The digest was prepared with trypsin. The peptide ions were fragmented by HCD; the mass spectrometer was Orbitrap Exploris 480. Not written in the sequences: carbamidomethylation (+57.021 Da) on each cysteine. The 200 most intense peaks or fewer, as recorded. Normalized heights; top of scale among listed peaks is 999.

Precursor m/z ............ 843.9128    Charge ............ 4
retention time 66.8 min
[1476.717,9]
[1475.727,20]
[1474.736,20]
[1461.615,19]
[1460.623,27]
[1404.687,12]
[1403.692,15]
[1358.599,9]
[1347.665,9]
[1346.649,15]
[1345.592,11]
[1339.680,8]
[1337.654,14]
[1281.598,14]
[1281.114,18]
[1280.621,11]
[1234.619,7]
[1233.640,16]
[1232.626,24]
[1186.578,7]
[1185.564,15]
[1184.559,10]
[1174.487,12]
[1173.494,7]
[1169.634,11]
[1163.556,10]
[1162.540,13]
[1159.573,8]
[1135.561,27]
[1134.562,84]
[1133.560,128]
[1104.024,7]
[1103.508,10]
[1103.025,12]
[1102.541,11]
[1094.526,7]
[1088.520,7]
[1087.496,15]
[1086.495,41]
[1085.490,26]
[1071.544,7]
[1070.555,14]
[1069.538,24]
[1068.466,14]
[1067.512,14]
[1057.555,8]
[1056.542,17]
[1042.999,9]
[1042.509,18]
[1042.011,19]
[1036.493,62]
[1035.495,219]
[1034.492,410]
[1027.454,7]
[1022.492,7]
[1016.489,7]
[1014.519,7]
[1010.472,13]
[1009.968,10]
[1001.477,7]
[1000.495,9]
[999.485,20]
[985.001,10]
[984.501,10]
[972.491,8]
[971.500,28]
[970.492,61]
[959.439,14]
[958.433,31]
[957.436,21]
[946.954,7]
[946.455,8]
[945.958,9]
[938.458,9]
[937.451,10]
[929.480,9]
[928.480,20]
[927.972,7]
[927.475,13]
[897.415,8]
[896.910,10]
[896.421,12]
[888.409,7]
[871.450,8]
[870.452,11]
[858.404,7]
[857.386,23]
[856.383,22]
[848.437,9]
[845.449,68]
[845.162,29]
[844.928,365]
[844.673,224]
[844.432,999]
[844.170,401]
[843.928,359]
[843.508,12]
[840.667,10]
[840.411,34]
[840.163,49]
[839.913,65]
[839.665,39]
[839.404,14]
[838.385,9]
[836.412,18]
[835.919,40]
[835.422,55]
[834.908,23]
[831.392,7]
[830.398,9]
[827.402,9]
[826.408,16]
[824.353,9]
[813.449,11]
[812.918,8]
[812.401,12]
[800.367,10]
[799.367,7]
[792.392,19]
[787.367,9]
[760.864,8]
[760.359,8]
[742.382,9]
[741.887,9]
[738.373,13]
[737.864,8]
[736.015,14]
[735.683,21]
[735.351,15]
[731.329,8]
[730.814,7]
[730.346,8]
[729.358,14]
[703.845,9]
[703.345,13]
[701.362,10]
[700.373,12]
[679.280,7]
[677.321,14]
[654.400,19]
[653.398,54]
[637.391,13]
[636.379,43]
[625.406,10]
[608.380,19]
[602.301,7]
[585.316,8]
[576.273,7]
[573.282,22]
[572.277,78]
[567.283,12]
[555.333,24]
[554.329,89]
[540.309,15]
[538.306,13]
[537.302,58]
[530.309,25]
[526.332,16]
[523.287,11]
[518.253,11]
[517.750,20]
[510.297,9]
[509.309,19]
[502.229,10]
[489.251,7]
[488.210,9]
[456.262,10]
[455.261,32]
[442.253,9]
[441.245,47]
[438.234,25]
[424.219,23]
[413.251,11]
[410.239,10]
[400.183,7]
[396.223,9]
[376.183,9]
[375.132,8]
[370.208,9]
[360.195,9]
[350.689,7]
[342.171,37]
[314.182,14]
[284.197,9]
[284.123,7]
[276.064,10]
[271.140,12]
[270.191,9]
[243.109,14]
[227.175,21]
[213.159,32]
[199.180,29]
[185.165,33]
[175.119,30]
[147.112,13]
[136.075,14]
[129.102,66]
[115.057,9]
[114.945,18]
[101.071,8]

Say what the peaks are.
175.119: y1 +R | 572.277: y5 | 700.373: y6 +K | 350.689: y6 2+ | 813.449: y7 +L | 928.480: y8 +D | 1056.542: y9 +Q | 1169.634: y10 +L | 585.316: y10 2+ | 741.887: y13 2+ +QNA | 848.437: y15 2+ +NV | 927.475: y17 2+ +GT | 984.501: y18 2+ +N | 1042.011: y19 2+ +D | 270.191: b2 +RL | 530.309: b4 +PY | 314.182: b5 2+ +P | 870.452: b7 +QD | 999.485: b8 +E | 1162.540: b9 +Y | 703.345: b11 2+ +KD | 760.359: b12 2+ +N | 839.404: b14 2+ +GT | 896.421: b15 2+ +N | 945.958: b16 2+ +V | 1009.968: b17 2+ +Q | 1102.541: b19 2+ +NA | 735.351: b19 3+ | 1280.621: b22 2+ +LQD | 342.171: y6-NH3 2+ | 1337.654: y12-NH3 | 839.913: y15-NH3 2+ | 830.398: b14-H2O 2+ | 937.451: b16-NH3 2+ | 1001.477: b17-NH3 2+ | 971.500: a8 | 1134.562: a9 | 839.665: prec-NH3 4+ | 101.071: immonium Q | 136.075: immonium Y | 573.282: y5 isotope | 703.845: b11 2+ isotope | 735.683: b19 3+ isotope | 736.015: b19 3+ 2nd isotope | 742.382: y13 2+ isotope | 760.864: b12 2+ isotope | 840.411: y15-NH3 2+ isotope | 871.450: b7 isotope | 927.972: y17 2+ isotope | 929.480: y8 isotope | 946.455: b16 2+ isotope | 946.954: b16 2+ 2nd isotope | 985.001: y18 2+ isotope | 1000.495: b8 isotope | 1010.472: b17 2+ isotope | 1042.509: y19 2+ isotope | 1057.555: y9 isotope | 1135.561: a9 isotope | 1281.114: b22 2+ isotope

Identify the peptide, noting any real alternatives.
- RLPYPQDEYKDNGTNVQNALQDLKPANDR, probable
Likely interfering peptide: IVAGNVVPLM(ox)TSEGQR (2+), giving 213.159: b2 | 284.197: b3 | 455.261: b5 | 554.329: b6 | 576.273: y5 | 653.398: b7 | 677.321: y6 | 824.353: y7 | 1034.492: y9 | 1133.560: y10 | 1232.626: y11 | 1403.692: y13 | 1474.736: y14